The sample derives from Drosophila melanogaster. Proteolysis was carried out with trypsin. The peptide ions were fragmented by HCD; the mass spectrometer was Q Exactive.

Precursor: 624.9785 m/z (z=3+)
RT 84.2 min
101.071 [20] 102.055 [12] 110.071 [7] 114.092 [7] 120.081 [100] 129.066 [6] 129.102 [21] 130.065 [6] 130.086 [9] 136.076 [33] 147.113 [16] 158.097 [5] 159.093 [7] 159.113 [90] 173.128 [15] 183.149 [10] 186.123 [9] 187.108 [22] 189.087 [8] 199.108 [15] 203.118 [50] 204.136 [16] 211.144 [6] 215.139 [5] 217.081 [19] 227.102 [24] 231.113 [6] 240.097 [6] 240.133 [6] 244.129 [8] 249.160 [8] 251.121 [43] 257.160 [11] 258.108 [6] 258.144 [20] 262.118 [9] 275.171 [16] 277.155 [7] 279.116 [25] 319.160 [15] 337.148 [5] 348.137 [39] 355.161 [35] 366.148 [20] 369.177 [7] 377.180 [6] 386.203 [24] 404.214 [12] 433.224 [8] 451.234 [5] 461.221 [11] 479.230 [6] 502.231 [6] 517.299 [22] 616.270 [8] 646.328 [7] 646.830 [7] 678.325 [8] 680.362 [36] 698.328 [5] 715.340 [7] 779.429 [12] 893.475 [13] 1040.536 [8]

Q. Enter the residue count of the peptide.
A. Number of residues: 15.

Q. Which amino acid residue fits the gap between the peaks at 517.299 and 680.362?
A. The distance between the peaks is 163.063, which fits the residue mass of tyrosine (Y), 163.063.

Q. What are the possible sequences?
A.
1) FMSIPEQFNVYLEQK: firm

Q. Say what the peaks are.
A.
immonium Q: 101.071
immonium E: 102.055
immonium F: 120.081
y1-H2O: 129.102
y1-NH3: 130.086
immonium Y: 136.076
y1: 147.113
int. IP-CO: 183.149
int. PE-CO: 199.108
int. IP: 211.144
int. PE: 227.102
int. EQ-H2O: 240.097
int. YL-CO: 249.160
a2: 251.121
y2-H2O: 257.160
int. EQ: 258.108
y2-NH3: 258.144
int. FN: 262.118
y2: 275.171
int. YL: 277.155
b2: 279.116
int. PEQ-H2O: 337.148
b3-H2O: 348.137
int. PEQ: 355.161
b3: 366.148
int. NVY: 377.180
y3-H2O: 386.203
y3: 404.214
a4: 451.234
b4-H2O: 461.221
b4: 479.230
int. PEQF: 502.231
y4: 517.299
int. PEQFN: 616.270
y5: 680.362
int. PEQFNV: 715.340
y6: 779.429
y7: 893.475
y8: 1040.536

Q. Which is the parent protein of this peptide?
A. Nucleolar protein 16 (CG11563, Q8MZ24), residues 173 to 187 (other genes whose proteins hold it: 1).